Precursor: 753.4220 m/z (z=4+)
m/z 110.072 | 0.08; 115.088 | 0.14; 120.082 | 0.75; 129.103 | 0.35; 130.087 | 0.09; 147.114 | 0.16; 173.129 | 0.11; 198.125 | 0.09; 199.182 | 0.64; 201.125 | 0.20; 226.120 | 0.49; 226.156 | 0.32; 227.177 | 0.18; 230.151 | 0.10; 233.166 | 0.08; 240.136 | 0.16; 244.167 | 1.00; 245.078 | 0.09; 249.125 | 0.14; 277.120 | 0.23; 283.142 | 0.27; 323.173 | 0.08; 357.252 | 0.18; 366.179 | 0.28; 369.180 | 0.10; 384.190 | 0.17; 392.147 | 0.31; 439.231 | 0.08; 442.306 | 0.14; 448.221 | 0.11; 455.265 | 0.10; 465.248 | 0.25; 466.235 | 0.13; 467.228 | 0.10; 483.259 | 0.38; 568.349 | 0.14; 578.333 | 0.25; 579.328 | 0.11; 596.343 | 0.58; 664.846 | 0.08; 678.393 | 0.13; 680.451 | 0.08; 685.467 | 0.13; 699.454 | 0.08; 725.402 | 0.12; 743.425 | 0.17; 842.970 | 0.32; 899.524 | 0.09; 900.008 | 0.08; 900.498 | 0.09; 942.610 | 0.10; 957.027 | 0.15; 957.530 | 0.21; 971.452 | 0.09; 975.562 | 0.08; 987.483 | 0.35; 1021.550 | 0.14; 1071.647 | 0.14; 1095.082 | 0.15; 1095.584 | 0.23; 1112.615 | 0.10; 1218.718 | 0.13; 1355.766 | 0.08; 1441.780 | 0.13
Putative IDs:
#1 LLPQGTVIFEDISIEHFEGTVTKVIPK (firm)
PTMs: none | Chemical formula: C140H224N32O41 | Precursor mass error: +5.4 ppm | Explained intensity: 61% | Bond coverage: 14 of 26 | Species: Homo sapiens | Measured neutral mass: 3009.659 Da | Order not fixed by the main ion series: P3-I8, S13-E15, G19-V21, T22-V24
Labelled peaks:
m/z 110.072 | 0.08 Imm-H; 115.088 | 0.14 unassigned; 120.082 | 0.75 Imm-F; 129.103 | 0.35 y1-18; 130.087 | 0.09 y1-17; 147.114 | 0.16 y1; 173.129 | 0.11 unassigned; 198.125 | 0.09 unassigned; 199.182 | 0.64 a2; 201.125 | 0.20 unassigned; 226.120 | 0.49 unassigned; 226.156 | 0.32 y2-18; 227.177 | 0.18 b2; 230.151 | 0.10 unassigned; 233.166 | 0.08 unassigned; 240.136 | 0.16 unassigned; 244.167 | 1.00 y2; 245.078 | 0.09 unassigned; 249.125 | 0.14 unassigned; 277.120 | 0.23 unassigned; 283.142 | 0.27 internal PQG; 323.173 | 0.08 unassigned; 357.252 | 0.18 y3; 366.179 | 0.28 unassigned; 369.180 | 0.10 unassigned; 384.190 | 0.17 internal PQGT; 392.147 | 0.31 internal FED; 439.231 | 0.08 unassigned; 442.306 | 0.14 internal TKVI; 448.221 | 0.11 unassigned; 455.265 | 0.10 unassigned; 465.248 | 0.25 unassigned; 466.235 | 0.13 unassigned; 467.228 | 0.10 internal SIEH; 483.259 | 0.38 internal PQGTV; 568.349 | 0.14 unassigned; 578.333 | 0.25 unassigned; 579.328 | 0.11 unassigned; 596.343 | 0.58 internal PQGTVI; 664.846 | 0.08 unassigned; 678.393 | 0.13 y12^2; 680.451 | 0.08 unassigned; 685.467 | 0.13 y6; 699.454 | 0.08 unassigned; 725.402 | 0.12 unassigned; 743.425 | 0.17 unassigned; 842.970 | 0.32 y15^2; 899.524 | 0.09 y16^2; 900.008 | 0.08 unassigned; 900.498 | 0.09 unassigned; 942.610 | 0.10 y9; 957.027 | 0.15 y17^2; 957.530 | 0.21 y17^2 13C; 971.452 | 0.09 unassigned; 975.562 | 0.08 unassigned; 987.483 | 0.35 unassigned; 1021.550 | 0.14 y18^2; 1071.647 | 0.14 y10; 1095.082 | 0.15 y19^2; 1095.584 | 0.23 y19^2 13C; 1112.615 | 0.10 unassigned; 1218.718 | 0.13 y11; 1355.766 | 0.08 y12; 1441.780 | 0.13 unassigned

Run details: organism=Homo sapiens. Proteins were subjected to digestion with trypsin. Spectra were acquired by HCD fragmentation.